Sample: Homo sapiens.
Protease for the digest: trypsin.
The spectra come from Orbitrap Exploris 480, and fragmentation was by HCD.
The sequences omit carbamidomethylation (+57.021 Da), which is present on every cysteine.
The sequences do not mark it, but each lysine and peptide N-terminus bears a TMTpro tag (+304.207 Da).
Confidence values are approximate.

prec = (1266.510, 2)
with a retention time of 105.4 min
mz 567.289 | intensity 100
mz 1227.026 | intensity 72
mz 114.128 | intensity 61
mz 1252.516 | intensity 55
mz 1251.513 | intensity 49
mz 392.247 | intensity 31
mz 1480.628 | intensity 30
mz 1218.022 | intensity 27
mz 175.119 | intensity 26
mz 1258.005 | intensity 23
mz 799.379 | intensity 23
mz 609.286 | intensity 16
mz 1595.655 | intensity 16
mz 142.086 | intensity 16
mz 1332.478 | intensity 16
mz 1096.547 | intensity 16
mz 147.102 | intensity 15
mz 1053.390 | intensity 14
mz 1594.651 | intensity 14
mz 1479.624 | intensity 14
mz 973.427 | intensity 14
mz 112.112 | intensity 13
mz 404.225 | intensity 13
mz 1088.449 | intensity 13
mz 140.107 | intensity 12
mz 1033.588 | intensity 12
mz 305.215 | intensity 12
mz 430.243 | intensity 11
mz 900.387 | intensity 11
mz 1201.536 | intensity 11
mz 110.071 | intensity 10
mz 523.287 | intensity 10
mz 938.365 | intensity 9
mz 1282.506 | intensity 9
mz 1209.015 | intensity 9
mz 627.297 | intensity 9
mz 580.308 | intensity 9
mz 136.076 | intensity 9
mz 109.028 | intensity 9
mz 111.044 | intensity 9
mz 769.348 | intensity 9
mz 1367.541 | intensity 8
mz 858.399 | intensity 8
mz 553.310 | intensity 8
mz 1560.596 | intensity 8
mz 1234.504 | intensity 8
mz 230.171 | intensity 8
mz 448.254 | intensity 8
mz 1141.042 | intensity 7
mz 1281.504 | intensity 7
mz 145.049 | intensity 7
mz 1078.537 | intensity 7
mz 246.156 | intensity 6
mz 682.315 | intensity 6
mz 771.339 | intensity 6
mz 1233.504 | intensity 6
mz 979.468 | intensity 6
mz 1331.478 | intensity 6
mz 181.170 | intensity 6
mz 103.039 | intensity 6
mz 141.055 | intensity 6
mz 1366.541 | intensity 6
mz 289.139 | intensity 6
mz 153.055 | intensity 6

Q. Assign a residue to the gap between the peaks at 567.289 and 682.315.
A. For a gap of 115.026, the match is aspartate (D), with residue mass 115.027.

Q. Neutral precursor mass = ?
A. The expression (m/z − 1.00728) × 2 evaluates to 2531.005 Da.

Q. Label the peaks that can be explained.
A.
mz,ion
175.12,y(1)
246.16,y(2)
404.23,y(4)
567.29,y(5)
682.32,y(6)
769.35,y(7)
900.39,y(8)
1088.45,y(10)
1251.51,y(11)
1366.54,y(12)
1479.62,y(13)
1594.65,y(14)
392.25,b(1)
523.29,b(2)
580.31,b(3)
938.37,b(5)
1053.39,b(6)
1281.50,b(8)
1233.50,y(11)-H2O
1258.01,p-NH3^2
136.08,Y immonium
305.22,cleaved tag
1234.50,y(11)-H2O 13C
1252.52,y(11) 13C
1282.51,b(8) 13C
1367.54,y(12) 13C
1595.66,y(14) 13C

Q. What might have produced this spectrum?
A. SMGY[Phospho]DDLDYGMMSDYGTAR (prob. 99%)

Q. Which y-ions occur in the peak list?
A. y1, y2, y4, y5, y6, y7, y8, y10, y11, y12, y13 and y14.

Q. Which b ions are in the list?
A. b1, b2, b3, b5, b6 and b8.